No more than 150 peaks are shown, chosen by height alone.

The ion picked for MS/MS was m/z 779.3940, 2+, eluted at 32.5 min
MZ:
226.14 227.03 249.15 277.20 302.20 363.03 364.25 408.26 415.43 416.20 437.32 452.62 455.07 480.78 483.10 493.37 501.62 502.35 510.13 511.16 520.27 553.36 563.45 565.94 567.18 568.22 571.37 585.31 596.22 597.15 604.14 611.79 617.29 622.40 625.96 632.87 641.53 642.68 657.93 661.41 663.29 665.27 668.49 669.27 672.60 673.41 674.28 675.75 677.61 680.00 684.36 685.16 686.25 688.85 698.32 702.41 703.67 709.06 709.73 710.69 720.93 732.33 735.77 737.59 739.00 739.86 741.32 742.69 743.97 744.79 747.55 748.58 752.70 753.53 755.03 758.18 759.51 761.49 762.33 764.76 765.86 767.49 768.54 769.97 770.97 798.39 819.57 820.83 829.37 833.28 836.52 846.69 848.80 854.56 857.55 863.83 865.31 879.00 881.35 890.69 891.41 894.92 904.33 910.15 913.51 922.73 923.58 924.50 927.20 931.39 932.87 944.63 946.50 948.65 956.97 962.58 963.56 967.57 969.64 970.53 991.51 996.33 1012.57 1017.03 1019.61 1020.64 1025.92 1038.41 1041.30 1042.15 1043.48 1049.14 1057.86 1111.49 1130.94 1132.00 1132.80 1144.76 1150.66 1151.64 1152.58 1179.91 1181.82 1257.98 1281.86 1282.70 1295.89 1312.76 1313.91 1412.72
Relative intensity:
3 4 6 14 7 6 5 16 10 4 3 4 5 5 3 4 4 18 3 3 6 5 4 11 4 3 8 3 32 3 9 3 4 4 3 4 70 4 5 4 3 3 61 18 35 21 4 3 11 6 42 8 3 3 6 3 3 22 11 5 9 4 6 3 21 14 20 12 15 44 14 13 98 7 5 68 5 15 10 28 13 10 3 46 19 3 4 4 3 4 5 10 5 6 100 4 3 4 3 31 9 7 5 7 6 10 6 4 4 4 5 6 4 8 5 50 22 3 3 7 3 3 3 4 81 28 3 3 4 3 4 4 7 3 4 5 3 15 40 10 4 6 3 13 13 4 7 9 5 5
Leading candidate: YLMMGPTSNFGIVK - 0.99
Modified residues: none
Chemical formula: C71H112N16O19S2
Monoisotopic mass: 1556.7731 Da
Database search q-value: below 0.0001
Assignments:
ion	m/z
y5	563.45
y6	677.61
y9	962.58
y10	1019.61
y11	1150.66
y12 2+	641.53
b2	277.20
b3	408.26
b5	596.22
b8	881.35
b12	1312.76
y7-NH3	747.55
y9-H2O	944.63
a2	249.15
prec-H2O 2+	769.97
b5 iso1	597.15
y9 iso1	963.56
y10 iso1	1020.64
y11 iso1	1151.64
b12 iso1	1313.91

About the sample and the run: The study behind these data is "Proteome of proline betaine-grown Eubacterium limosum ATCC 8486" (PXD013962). The sample analysed here came from Eubacterium limosum. Experimental condition: strain: ATCC 8486; material: cells; medium: defined medium with 50 mM proline betaine; treatment: growth substrate proline betaine. Digest: trypsin. The data come from Orbitrap Fusion. Low-resolution MS/MS; allow 0.5 m/z on fragment masses.